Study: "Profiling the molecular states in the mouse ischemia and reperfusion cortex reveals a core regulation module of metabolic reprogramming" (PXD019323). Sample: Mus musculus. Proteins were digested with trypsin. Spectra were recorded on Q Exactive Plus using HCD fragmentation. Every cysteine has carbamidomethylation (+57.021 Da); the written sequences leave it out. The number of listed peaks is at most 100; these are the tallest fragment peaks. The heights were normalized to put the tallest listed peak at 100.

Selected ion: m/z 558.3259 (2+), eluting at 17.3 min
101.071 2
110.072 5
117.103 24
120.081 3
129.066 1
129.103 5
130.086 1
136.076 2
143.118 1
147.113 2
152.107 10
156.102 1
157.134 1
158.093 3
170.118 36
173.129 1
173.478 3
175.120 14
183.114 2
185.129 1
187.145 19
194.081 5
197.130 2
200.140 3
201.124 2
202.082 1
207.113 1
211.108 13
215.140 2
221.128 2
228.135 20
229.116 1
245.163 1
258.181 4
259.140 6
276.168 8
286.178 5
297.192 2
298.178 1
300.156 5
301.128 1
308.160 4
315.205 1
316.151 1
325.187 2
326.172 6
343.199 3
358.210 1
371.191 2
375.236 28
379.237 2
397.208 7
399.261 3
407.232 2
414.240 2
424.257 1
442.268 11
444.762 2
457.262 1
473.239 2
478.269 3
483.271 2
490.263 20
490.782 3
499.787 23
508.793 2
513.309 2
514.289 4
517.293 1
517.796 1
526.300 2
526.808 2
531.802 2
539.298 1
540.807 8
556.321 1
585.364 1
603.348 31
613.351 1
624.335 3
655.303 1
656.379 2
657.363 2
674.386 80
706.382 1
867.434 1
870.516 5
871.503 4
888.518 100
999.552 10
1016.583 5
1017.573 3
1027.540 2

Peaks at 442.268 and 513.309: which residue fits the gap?
That is a gap of 71.041, so it matches alanine (A) (residue mass 71.037).

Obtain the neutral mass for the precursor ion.
The calculation (m/z − 1.00728) × 2 returns 1114.637 Da.

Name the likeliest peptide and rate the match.
VQK[hydroxyisobutyryl]ALDVTR
Certainty: 0.90

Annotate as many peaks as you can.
[(175.12, "y1 +R"), (276.17, "y2 +T"), (375.24, "y3 +V"), (490.26, "y4 +D"), (603.35, "y5 +L"), (674.39, "y6 +A"), (888.52, "y7 +K[hydroxyisobutyryl]"), (444.76, "y7++"), (1016.58, "y8 +Q"), (508.79, "y8++"), (228.14, "b2 +VQ"), (442.27, "b3 +K[hydroxyisobutyryl]"), (513.31, "b4 +A"), (158.09, "y1-NH3"), (259.14, "y2-NH3"), (358.21, "y3-NH3"), (473.24, "y4-NH3"), (656.38, "y6-H2O"), (657.36, "y6-NH3"), (999.55, "y8-NH3"), (499.79, "y8-H2O++"), (211.11, "b2-NH3"), (424.26, "b3-H2O"), (200.14, "a2"), (157.13, "internal AL-CO"), (173.13, "internal VT-CO"), (183.11, "internal VT-H2O"), (185.13, "internal AL"), (201.12, "internal VT"), (258.18, "internal K[hydroxyisobutyryl]A-CO"), (286.18, "internal K[hydroxyisobutyryl]A"), (300.16, "internal ALD"), (315.21, "internal QK[hydroxyisobutyryl]-CO"), (316.15, "internal DVT"), (343.20, "internal QK[hydroxyisobutyryl]"), (399.26, "internal K[hydroxyisobutyryl]AL"), (514.29, "internal K[hydroxyisobutyryl]ALD"), (101.07, "imm Q")]